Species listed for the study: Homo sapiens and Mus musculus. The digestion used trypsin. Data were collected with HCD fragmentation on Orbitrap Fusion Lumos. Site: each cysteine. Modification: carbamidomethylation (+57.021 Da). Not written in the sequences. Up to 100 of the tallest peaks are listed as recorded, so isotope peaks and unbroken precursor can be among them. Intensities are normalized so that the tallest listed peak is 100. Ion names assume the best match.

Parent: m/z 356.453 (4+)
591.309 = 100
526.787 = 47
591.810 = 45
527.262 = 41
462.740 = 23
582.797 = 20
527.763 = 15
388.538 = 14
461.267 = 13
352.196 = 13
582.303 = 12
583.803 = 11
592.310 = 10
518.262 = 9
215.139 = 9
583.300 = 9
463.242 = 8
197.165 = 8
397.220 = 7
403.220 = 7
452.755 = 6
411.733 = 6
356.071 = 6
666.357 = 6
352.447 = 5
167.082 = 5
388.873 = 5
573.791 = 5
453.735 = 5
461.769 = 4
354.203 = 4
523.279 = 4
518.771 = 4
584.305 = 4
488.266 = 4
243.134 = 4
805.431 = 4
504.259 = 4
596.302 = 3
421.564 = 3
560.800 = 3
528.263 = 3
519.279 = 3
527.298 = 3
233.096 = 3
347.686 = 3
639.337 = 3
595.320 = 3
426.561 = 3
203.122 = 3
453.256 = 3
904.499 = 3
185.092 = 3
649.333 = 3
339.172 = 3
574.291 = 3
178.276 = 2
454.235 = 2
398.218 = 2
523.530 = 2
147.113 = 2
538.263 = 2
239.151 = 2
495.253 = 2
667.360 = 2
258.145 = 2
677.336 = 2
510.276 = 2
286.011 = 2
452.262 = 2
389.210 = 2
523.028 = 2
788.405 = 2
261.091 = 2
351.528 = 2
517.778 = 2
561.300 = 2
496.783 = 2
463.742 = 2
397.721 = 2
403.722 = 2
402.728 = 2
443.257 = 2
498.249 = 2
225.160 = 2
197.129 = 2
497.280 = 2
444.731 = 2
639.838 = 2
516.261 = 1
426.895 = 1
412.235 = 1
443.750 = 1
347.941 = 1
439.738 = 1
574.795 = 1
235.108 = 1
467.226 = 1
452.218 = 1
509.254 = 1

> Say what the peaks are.
y1 (147.113), internal IE-CO (215.139), b2-NH3 (225.160), internal EM-CO (233.096), internal AY (235.108), internal IE (243.134), y2-H2O (258.145), internal EM (261.091), y8(3+) (351.528), prec-NH3(4+) (352.196), prec-NH3(4+)+i (352.447), b3-NH3 (354.203), y6-H2O(2+) (402.728), y6-NH3(2+) (403.220), y6-NH3(2+)+i (403.722), y6(2+) (411.733), y6(2+)+i (412.235), y7-H2O(2+) (452.262), y7-NH3(2+) (452.755), y7-NH3(2+)+i (453.256), y7(2+) (461.267), y7(2+)+i (461.769), internal EMVR (516.261), y8-H2O(2+) (517.778), y8(2+) (526.787), y9-H2O(2+) (582.303), y9-NH3(2+) (582.797), y9-NH3(2+)+i (583.300), y9-NH3(2+)+2i (583.803), y9-NH3(2+)+3i (584.305), y9(2+) (591.309), y9(2+)+i (591.810), y9(2+)+2i (592.310), y4 (595.320), y10-NH3(2+) (639.337), y10-NH3(2+)+i (639.838), y5-NH3 (649.333), y5 (666.357), y5+i (667.360), y6-NH3 (805.431), y7-NH3 (904.499)

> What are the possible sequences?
{"KIEMVRAYREK": "99%"}

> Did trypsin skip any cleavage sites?
3 skipped, after K1, R6 and R9.

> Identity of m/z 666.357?
The signal at m/z 666.357 is annotated y5: the last 5 residues (AYREK), charge 1+.